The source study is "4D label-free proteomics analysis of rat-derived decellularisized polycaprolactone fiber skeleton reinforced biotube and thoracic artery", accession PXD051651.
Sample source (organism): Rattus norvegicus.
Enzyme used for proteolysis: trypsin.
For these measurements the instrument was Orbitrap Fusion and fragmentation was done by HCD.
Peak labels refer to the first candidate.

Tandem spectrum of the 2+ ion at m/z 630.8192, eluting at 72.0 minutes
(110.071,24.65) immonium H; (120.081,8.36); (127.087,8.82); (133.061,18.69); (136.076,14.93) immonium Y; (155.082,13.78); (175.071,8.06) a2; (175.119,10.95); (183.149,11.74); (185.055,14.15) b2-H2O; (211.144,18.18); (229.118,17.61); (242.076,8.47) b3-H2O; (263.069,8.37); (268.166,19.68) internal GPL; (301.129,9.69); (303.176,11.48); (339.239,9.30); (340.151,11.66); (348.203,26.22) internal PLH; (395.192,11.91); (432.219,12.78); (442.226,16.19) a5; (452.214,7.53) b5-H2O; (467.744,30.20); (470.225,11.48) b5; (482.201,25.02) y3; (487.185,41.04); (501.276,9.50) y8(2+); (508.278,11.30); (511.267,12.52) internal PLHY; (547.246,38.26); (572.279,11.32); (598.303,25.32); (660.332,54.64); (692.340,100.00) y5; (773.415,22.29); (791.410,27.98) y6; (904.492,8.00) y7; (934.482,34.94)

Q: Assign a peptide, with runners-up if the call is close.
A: DSGPLVPLHYY (prob. 0.99)

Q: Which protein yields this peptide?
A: Transmembrane protein 14C (Tmem14c, Q924P2), residues 4 to 14 (shared; other genes: 1).